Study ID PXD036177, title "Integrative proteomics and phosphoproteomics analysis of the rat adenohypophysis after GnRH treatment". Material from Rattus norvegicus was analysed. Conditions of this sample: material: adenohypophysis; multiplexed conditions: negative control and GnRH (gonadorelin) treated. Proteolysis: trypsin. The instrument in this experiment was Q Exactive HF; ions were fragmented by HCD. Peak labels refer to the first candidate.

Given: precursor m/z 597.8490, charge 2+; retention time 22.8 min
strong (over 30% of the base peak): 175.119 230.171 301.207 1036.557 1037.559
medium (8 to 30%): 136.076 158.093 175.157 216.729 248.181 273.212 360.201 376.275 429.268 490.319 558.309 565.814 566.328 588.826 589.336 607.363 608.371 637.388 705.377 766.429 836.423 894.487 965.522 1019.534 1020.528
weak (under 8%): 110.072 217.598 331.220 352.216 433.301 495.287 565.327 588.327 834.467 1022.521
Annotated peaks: 376.275 [y1 +K[TMT6plex]]; 433.301 [y2 +G]; 490.319 [y3 +G]; 637.388 [y4 +F]; 766.429 [y5 +E]; 894.487 [y6 +Q]; 301.207 [b1 +[TMT6plex]-A]; 429.268 [b2 +Q]; 558.309 [b3 +E]; 705.377 [b4 +F]; 273.212 [a1]; 589.336 [p-NH3++]; 230.171 [tag ion]
Rank 1: [TMT6plex]-AQEFGGK[TMT6plex], 0.99
Elemental formula: C48[13C]8H89N11[15N]2O15; Calculated mass: 1193.6810 Da; Explained intensity: 44%; Cleavages seen: 6 of 6; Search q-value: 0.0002; Observed mass: 1193.683 Da